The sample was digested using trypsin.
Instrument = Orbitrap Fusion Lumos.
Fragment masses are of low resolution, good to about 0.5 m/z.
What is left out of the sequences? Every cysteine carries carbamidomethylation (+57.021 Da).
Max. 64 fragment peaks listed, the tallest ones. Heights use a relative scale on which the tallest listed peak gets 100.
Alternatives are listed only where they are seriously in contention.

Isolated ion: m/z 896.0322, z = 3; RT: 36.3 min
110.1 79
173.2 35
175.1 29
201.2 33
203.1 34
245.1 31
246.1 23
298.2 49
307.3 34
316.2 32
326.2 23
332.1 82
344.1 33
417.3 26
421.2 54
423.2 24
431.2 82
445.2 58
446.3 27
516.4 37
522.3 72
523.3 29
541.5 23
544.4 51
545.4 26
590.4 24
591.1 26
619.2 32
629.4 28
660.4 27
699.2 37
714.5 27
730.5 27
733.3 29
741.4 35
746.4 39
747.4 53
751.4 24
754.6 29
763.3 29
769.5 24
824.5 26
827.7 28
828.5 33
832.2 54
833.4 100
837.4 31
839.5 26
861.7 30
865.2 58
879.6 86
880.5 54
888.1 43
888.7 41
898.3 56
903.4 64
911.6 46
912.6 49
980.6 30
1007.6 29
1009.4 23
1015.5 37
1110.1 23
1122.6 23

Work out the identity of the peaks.
* 110.1 = immonium H
* 173.2 = a2
* 201.2 = b2
* 298.2 = b3-H2O
* 307.3 = y2
* 316.2 = b3
* 417.3 = a4
* 421.2 = y3
* 431.2 = b11^3 or y7^2
* 445.2 = b4
* 522.3 = y4
* 523.3 = y4 iso1
* 544.4 = b5
* 590.4 = y10^2
* 619.2 = y11^2
* 629.4 = a6
* 699.2 = y12^2
* 746.4 = y6
* 754.6 = b13^2
* 763.3 = y13^2
* 824.5 = b15-H2O^2
* 833.4 = b15^2
* 911.6 = y15^2
* 1015.5 = y17^2

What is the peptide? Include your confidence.
1. ISDEVIAHCHQCGASCDSHTNCK | high

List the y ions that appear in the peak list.
y2, y3, y4, y6, y10, y11, y12, y13, y15 and y17.

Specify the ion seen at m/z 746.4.
It is y6 at m/z 746.4: the last 6 residues (SHTNCK), charge 1+.